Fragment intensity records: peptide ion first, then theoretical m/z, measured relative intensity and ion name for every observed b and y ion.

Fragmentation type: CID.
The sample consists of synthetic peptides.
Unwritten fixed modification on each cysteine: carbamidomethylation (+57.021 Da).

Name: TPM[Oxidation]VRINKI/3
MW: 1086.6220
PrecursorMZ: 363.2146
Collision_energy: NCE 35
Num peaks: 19
132.102 1 y1
199.108 3 b2
244.166 1 y4²⁺
260.197 1 y2
301.160 1 b5²⁺
322.216 1 y5²⁺
346.143 1 b3
371.750 4 y6²⁺
374.240 1 y3
414.723 1 b7²⁺
445.212 26 b4
445.268 26 y7²⁺
478.771 9 b8²⁺
493.794 100 y8²⁺
601.313 1 b5
643.425 1 y5
714.397 1 b6
742.493 1 y6
828.440 1 b7

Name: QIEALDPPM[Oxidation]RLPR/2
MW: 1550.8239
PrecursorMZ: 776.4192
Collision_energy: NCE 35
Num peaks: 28
242.150 1 b2
272.172 1 y2
371.193 2 b3
385.256 1 y3
393.226 1 y6²⁺
441.753 47 y7²⁺
499.266 1 y8²⁺
541.357 1 y4
555.314 3 b5
584.295 1 b10²⁺
591.327 3 y10²⁺
655.848 2 y11²⁺
670.341 41 b6
688.392 1 y5
712.390 10 y12²⁺
767.393 100 b7
785.445 1 y6
864.446 1 b8
882.498 97 y7
997.525 1 y8
1011.482 1 b9
1110.609 1 y9
1167.583 1 b10
1181.646 1 y10
1280.667 1 b11
1310.688 1 y11
1377.719 1 b12
1423.773 1 y12

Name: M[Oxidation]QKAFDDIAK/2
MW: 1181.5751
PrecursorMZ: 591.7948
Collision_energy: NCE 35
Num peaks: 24
218.150 14 y2
276.101 17 b2
281.148 2 y5²⁺
331.234 27 y3
369.168 5 b6²⁺
390.200 7 y7²⁺
404.196 16 b3
426.681 6 b7²⁺
446.261 36 y4
454.248 12 y8²⁺
475.233 14 b4
483.223 15 b8²⁺
518.277 23 y9²⁺
518.742 23 b9²⁺
561.288 55 y5
622.302 9 b5
708.356 20 y6
737.329 26 b6
779.393 66 y7
852.356 38 b7
907.488 33 y8
965.440 18 b8
1035.547 22 y9
1036.477 100 b9